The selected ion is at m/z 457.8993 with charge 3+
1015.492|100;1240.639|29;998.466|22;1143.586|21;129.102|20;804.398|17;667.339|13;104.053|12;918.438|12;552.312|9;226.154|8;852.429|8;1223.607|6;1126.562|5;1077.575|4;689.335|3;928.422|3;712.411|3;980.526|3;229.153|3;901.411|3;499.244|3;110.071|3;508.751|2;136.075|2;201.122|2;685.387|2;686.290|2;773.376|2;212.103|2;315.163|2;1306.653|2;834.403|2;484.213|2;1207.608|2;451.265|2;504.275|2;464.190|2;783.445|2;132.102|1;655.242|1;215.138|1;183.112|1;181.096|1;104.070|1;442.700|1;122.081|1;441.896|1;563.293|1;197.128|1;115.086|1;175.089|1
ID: MPKPNHDTLRY 99%
Mods: none; Theoretical neutral mass: 1370.6765 Da; Precursor mass error: -0.3 ppm; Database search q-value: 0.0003; Observed mass: 1370.676 Da; Order not shown by the fragments: L9-Y11
Fragment ions: 1015.492 y8, 1240.639 y10, 998.466 y8-17, 1143.586 y9, 804.398 y6, 667.339 y5, 104.053 M immonium, 918.438 y7, 552.312 y4, 226.154 internal PK, 1223.607 y10-17, 1126.562 y9-17, 689.335 internal PKPNHD, 901.411 y7-17, 499.244 y8-18^2, 110.071 H immonium, 508.751 b9-18^2, 136.075 Y immonium, 212.103 internal PN, 451.265 y3, 464.190 internal PNHD, 215.138 internal TL, 563.293 y9-18^2, 197.128 internal TL-18

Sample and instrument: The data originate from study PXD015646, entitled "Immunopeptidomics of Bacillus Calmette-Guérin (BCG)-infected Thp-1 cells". Conditions of this sample: organism: Homo sapiens infected with Mycobacterium bovis BCG; strain: THP-1; material: macrophage-like cells (PMA-differentiated); treatment: infection with BCG-GFP; extract: HLA class I-bound peptides (W6/32 immunoprecipitation); fraction: pooled odd HPLC fractions. The peptides under study were measured in the absence of a protease digestion step. Tandem mass spectra were obtained on Orbitrap Fusion Lumos.